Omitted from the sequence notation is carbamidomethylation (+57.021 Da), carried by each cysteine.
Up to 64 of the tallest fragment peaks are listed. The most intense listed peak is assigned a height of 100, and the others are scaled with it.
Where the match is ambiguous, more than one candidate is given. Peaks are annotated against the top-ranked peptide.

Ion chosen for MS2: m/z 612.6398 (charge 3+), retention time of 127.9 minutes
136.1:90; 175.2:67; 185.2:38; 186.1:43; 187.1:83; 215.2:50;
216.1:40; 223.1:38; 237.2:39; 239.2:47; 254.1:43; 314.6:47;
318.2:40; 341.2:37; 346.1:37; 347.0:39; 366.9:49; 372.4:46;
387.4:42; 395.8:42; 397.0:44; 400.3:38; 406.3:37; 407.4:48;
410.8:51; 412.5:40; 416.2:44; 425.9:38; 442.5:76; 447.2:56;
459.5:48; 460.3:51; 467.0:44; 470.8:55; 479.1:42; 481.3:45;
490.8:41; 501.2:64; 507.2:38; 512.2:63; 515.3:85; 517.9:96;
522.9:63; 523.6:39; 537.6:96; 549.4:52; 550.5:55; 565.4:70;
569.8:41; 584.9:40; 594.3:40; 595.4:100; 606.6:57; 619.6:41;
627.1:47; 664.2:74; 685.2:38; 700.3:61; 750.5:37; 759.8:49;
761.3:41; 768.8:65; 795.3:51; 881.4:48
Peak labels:
m/z 175.2: y1
m/z 346.1: y3
m/z 447.2: y4
m/z 881.4: y8
m/z 512.2: y10^2
m/z 215.2: b2
m/z 400.3: b4
m/z 515.3: b5
m/z 685.2: b7
m/z 187.1: a2
m/z 136.1: Imm-Y
Best candidate: DVGQDGLQAAISYATGNR
Match confidence: 99%
Mods: none | Chemical formula: C76H122N24O29 | Theoretical neutral mass: 1834.8810 Da | Precursor error: +9.0 ppm | Intensity explained: 20% | Backbone bonds with an ion: 9 of 17 | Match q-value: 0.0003 | Source protein: Metacaspase-1 (MCA1, Q08601) | Residues: 302-319 | Protein's organism: Saccharomyces cerevisiae | Observed mass: 1834.898 Da | Residues whose order the peaks leave open: D1-V2, G3-Q4, G6-L7, I11-A14, G16-N17

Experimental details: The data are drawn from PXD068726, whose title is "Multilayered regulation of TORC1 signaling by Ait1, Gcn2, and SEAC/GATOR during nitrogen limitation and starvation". Species of origin: Saccharomyces cerevisiae. Enzyme used for proteolysis: trypsin. Acquisition instrument: Orbitrap Fusion Lumos. MS2 resolution: low (0.5 m/z tolerance).